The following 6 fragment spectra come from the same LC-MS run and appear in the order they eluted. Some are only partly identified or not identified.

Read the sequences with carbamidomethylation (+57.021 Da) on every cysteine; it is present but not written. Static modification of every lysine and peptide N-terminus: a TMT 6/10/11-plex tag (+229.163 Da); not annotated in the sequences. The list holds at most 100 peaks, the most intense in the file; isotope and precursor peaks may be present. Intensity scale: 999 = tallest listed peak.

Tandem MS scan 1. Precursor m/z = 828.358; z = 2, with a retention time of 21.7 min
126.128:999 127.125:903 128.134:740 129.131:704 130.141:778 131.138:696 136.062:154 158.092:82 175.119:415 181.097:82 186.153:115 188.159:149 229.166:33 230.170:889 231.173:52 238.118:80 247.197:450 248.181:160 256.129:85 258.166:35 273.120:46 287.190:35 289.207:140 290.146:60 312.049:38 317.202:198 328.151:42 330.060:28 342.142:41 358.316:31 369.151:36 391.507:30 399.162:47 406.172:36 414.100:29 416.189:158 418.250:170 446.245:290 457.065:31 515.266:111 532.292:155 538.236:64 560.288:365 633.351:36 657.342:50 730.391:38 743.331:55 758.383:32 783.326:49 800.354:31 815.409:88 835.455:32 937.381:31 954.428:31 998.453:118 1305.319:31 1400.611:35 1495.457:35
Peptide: SENPTGPTEGS(+79.97)DR - leaning; else SENPTGPT(+79.97)EGSDR - doubtful
These differ only in where the modification sits.
Species: Homo sapiens
Matched peaks (first sequence):
tag reporter	126.128
tag reporter	127.125
tag reporter	128.134
tag reporter	129.131
tag reporter	130.141
tag reporter	131.138
y1-NH3	158.092
y1	175.119
tag ion	230.170
tag ion isotope	231.173
internal PTG-H2O	238.118
internal PTG	256.129
y2-NH3	273.120
a1	289.207
y2	290.146
b1	317.202
internal PTE	328.151
y4-H3PO4	416.189
a2	418.250
b2	446.245
a3	532.292
b3	560.288
b4	657.342
a5	730.391
y7-H3PO4	743.331
b5	758.383
y8-H3PO4	800.354
b6	815.409
y10-H3PO4	998.453

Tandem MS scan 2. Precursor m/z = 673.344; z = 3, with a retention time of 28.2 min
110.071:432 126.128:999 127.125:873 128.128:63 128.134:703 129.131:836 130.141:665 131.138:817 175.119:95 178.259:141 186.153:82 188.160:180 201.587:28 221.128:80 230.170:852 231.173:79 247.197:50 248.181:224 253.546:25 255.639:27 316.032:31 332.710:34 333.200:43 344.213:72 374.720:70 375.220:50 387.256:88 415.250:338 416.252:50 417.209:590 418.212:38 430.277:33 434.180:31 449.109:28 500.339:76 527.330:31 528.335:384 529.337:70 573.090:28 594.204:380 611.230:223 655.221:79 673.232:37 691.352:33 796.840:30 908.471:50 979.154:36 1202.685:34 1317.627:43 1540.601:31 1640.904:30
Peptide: NAIHT(+79.97)FVQSGSHLAAR - tentative; else NAIHTFVQSGS(+79.97)HLAAR - doubtful; else NAIHTFVQS(+79.97)GSHLAAR - doubtful
These differ only in where the modification sits.
Species: Homo sapiens
Matched peaks (first sequence):
H immonium	110.071
tag reporter	126.128
tag reporter	127.125
tag reporter	128.128
tag reporter	128.134
tag reporter	129.131
tag reporter	130.141
tag reporter	131.138
y1	175.119
tag ion	230.170
tag ion isotope	231.173
b4^2+	333.200
b1	344.213
b5-H3PO4^2+	374.720
b5-H3PO4^2+ isotope	375.220
a2	387.256
b2	415.250
b2 isotope	416.252
y4	430.277
a3	500.339
b3	528.335
b3 isotope	529.337
y9-H2O	908.471

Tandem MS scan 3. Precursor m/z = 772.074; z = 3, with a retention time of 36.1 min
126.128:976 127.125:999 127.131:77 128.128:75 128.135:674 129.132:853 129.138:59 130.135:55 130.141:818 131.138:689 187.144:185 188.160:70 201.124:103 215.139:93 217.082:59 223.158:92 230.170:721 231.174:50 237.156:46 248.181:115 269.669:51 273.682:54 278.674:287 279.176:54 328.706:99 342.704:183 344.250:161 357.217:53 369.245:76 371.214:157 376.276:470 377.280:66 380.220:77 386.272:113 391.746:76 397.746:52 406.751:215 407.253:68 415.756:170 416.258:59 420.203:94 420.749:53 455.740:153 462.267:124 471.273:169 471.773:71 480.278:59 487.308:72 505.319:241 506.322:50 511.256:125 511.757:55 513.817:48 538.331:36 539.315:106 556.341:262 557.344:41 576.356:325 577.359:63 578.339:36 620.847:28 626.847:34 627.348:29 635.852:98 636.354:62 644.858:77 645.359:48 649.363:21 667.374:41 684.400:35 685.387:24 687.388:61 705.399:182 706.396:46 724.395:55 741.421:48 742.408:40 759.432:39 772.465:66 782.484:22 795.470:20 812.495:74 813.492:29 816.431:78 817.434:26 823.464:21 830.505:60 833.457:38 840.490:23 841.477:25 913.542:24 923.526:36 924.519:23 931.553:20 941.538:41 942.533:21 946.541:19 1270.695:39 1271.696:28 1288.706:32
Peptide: RST(+79.97)QGVTLTDLQEAEK - fairly confident; else RS(+79.97)TQGVTLTDLQEAEK - doubtful
These differ only in where the modification sits.
Mods: phosphorylation on T3
Species: Homo sapiens
Matched peaks (first sequence):
tag reporter	126.128
tag reporter	127.125
tag reporter	127.131
tag reporter	128.128
tag reporter	128.135
tag reporter	129.132
tag reporter	129.138
tag reporter	130.135
tag reporter	130.141
tag reporter	131.138
internal TL-CO	187.144
internal VT	201.124
internal TL	215.139
internal TD	217.082
tag ion	230.170
tag ion isotope	231.174
b2^2+	237.156
b3-H3PO4^2+	278.674
b3-H3PO4^2+ isotope	279.176
b4-H3PO4^2+	342.704
b5-H3PO4^2+	371.214
y1	376.276
y1 isotope	377.280
b1	386.272
b5^2+	420.203
b6-H3PO4^2+	420.749
b7-H3PO4^2+	471.273
b7-H3PO4^2+ isotope	471.773
y2-H2O	487.308
y2	505.319
y2 isotope	506.322
b7-H2O^2+	511.256
b7-H2O^2+ isotope	511.757
b3-H3PO4	556.341
b3-H3PO4 isotope	557.344
y3	576.356
y3 isotope	577.359
b9-H3PO4^2+	578.339
b10-H3PO4^2+	635.852
b10-H3PO4^2+ isotope	636.354
b4-H3PO4	684.400
y4-H2O	687.388
y4	705.399
y4 isotope	706.396
b5-H3PO4	741.421
y5-NH3	816.431
y5-NH3 isotope	817.434
y5	833.457
b6-H3PO4	840.490
b7-H3PO4	941.538
b7-H3PO4 isotope	942.533
y6	946.541
b10-H3PO4	1270.695
b10-H3PO4 isotope	1271.696

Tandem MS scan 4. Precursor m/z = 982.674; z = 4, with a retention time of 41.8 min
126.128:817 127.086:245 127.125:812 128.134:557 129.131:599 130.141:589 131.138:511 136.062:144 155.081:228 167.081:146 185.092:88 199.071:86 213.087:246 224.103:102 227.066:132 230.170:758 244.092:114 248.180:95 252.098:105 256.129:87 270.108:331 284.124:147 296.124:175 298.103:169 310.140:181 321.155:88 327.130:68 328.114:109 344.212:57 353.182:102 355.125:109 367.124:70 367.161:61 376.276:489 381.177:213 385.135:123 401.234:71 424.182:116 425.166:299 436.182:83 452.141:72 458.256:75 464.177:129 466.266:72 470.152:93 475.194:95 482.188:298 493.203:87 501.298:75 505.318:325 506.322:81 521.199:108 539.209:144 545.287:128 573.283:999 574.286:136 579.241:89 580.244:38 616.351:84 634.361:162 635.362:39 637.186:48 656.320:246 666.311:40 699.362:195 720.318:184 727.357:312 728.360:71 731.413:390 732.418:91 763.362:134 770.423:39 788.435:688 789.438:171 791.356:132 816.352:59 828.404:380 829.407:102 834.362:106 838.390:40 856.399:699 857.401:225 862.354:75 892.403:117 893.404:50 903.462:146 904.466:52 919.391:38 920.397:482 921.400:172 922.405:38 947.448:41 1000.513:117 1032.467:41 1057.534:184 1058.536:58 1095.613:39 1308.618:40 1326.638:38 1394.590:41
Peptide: GGGGDM(+15.99)AEPS(+79.97)EAGDAPPDDGPPGELGPDGPDGPEEK - fairly confident
Mods: oxidation on M6 and phosphorylation on S10
Species: Homo sapiens
Matched peaks:
tag reporter	126.128
tag reporter	127.125
tag reporter	128.134
tag reporter	129.131
tag reporter	130.141
tag reporter	131.138
tag ion	230.170
internal AGD	244.092
internal DGP	270.108
internal DAP	284.124
internal PPD	310.140
internal GPDG	327.130
internal PDD	328.114
b2	344.212
internal DGPP	367.161
y1	376.276
internal DAPP	381.177
internal PDDG	385.135
b3	401.234
internal PPDD	425.166
b4	458.256
internal PPDDG	482.188
y2	505.318
y2 isotope	506.322
internal PDGPDG	539.209
a5	545.287
b5	573.283
b5 isotope	574.286
internal PPDDGP	579.241
internal PPDDGP isotope	580.244
y3-H2O	616.351
y3	634.361
y3 isotope	635.362
internal PS(+79.97)EAGD	637.186
b6-CH4SO	656.320
b6	720.318
b7-CH4SO	727.357
b7-CH4SO isotope	728.360
y4	731.413
y4 isotope	732.418
a7	763.362
y5-H2O	770.423
y5	788.435
y5 isotope	789.438
b7	791.356
b8-CH4SO	856.399
b8-CH4SO isotope	857.401
a8	892.403
a8 isotope	893.404
y6	903.462
y6 isotope	904.466
b8	920.397
b8 isotope	921.400
b8 2nd isotope	922.405
y7	1000.513
y8	1057.534
y8 isotope	1058.536
y11-H2O	1308.618
y11	1326.638

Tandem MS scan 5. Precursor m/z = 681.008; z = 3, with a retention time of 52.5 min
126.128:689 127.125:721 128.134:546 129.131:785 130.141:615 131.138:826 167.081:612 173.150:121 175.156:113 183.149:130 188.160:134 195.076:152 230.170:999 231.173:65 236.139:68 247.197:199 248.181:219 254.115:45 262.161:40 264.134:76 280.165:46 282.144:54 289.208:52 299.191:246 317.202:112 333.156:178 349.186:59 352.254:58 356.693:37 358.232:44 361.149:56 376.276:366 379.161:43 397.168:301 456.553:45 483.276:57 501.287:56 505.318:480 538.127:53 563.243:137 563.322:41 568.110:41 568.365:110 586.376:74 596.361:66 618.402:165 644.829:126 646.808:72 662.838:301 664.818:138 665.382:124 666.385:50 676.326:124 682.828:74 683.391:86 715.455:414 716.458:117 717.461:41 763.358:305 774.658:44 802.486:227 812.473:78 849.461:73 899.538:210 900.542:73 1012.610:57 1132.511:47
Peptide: S(+79.97)PSLSPS(+79.97)PPSPLEK - tentative; else S(+79.97)PSLS(+79.97)PSPPSPLEK - doubtful
These differ only in where the modification sits.
Species: Homo sapiens
Matched peaks (first sequence):
tag reporter	126.128
tag reporter	127.125
tag reporter	128.134
tag reporter	129.131
tag reporter	130.141
tag reporter	131.138
tag ion	230.170
tag ion isotope	231.173
internal PPS-H2O	264.134
internal PPS	282.144
y4^2+	358.232
y1	376.276
b1	397.168
b3-H3PO4	483.276
y2	505.318
b3-H2O	563.243
b4-H3PO4	596.361
y3	618.402
b4-H2O	676.326
b5-H3PO4	683.391
y4	715.455
y4 isotope	716.458
y4 2nd isotope	717.461
b5-H2O	763.358
y5	802.486
y6	899.538
y6 isotope	900.542

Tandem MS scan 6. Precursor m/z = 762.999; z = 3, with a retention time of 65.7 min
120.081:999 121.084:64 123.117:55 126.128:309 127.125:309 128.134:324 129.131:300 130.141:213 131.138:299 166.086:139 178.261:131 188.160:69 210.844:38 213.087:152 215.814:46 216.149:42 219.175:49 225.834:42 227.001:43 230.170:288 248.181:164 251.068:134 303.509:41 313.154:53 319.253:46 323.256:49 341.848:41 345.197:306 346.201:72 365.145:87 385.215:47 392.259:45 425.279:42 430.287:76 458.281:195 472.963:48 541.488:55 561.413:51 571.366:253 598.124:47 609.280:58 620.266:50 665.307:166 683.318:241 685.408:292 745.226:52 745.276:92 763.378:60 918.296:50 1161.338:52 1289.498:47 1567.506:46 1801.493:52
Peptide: DILNPDSSM(+15.99)ETS(+79.97)PDFFF - tentative; else DILNPDS(+79.97)SM(+15.99)ETSPDFFF - doubtful; else DILNPDSS(+79.97)M(+15.99)ETSPDFFF - doubtful; else DILNPDSSM(+15.99)ET(+79.97)SPDFFF - doubtful
These differ only in where the modification sits.
Species: Homo sapiens
Matched peaks (first sequence):
F immonium	120.081
F immonium isotope	121.084
tag reporter	126.128
tag reporter	127.125
tag reporter	128.134
tag reporter	129.131
tag reporter	130.141
tag reporter	131.138
y1	166.086
internal PD	213.087
tag ion	230.170
y2	313.154
b1	345.197
b1 isotope	346.201
a2	430.287
b2	458.281
b3	571.366
b4	685.408

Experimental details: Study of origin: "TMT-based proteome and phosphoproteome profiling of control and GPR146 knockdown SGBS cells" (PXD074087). organism=Homo sapiens. Recorded for this sample: strain: SGBS; material: preadipocyte cells; extract: TiO2-enriched phosphopeptides; multiplexed conditions: control and GPR146 knockdown, 3 replicates each. For digestion, trypsin was used. Data were collected with HCD fragmentation on Orbitrap Fusion Lumos.